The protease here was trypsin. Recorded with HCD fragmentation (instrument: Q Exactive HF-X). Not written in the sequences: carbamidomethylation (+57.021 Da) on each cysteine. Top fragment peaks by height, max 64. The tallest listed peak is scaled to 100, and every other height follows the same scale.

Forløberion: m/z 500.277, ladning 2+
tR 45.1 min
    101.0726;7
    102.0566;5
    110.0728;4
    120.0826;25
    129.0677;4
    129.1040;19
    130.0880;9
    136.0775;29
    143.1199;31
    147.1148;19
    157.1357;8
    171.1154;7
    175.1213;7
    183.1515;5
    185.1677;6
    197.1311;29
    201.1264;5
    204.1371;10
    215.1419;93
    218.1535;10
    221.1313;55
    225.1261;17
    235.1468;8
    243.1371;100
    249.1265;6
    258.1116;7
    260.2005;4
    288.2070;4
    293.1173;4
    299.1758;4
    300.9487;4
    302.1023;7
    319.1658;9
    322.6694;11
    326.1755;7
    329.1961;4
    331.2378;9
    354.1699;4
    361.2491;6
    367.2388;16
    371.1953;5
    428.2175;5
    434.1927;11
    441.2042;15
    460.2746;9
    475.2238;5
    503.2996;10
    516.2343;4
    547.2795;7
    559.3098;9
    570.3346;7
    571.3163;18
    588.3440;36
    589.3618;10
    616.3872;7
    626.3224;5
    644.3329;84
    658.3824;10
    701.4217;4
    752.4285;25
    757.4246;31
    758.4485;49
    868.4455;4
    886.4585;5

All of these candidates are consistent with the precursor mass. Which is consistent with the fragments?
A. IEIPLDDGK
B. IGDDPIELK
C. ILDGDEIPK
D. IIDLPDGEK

Option A. Tally of matched b and y ions: 9 for A, 4 for B, 2 for C and 2 for D.

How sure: very high, 99%
Annotation: 147.1148 (y1+ +K); 204.1371 (y2+ +G); 319.1658 (y3+ +D); 434.1927 (y4+ +D); 547.2795 (y5+ +L); 644.3329 (y6+ +P); 322.6694 (y6++); 757.4246 (y7+ +I); 886.4585 (y8+ +E); 243.1371 (b2+ +IE); 129.1040 (y1-H2O+); 130.0880 (y1-NH3+); 626.3224 (y6-H2O+); 868.4455 (y8-H2O+); 225.1261 (b2-H2O+); 215.1419 (a2+); 326.1755 (internal PLD); 441.2042 (internal PLDD); 102.0566 (imm. E)